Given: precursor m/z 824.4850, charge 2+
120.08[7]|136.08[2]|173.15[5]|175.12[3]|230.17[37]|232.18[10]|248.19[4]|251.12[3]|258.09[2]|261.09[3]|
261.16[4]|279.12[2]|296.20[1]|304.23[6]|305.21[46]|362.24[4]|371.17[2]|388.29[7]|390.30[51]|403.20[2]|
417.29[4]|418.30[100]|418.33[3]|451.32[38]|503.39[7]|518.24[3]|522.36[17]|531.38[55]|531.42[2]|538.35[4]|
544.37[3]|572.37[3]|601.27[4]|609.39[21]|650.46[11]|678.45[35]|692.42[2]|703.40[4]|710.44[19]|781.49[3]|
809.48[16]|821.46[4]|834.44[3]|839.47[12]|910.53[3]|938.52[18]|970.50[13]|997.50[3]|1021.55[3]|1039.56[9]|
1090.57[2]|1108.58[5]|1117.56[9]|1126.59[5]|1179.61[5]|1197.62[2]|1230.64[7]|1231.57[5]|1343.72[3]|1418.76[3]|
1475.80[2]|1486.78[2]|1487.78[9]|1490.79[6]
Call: (tmtpro)-LLFMETSAK(tmtpro) [tentative]; alternatively (tmtpro)-LIFMETSAK(tmtpro) [tentative]
Assignments, assuming the first:
120.08	imm F
251.12	internal FM-CO
261.09	internal ME
261.16	internal LF
279.12	internal FM
305.21	cleaved tag
390.30	a1
418.30	b1
451.32	y1
503.39	a2
522.36	y2
531.38	b2
609.39	y3
650.46	a3
678.45	b3
692.42	y4-H2O
710.44	y4

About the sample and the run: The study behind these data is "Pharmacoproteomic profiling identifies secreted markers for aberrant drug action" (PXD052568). Taxon: Homo sapiens. Recorded for this sample: strain: HepaRG. The enzyme used for digestion was trypsin.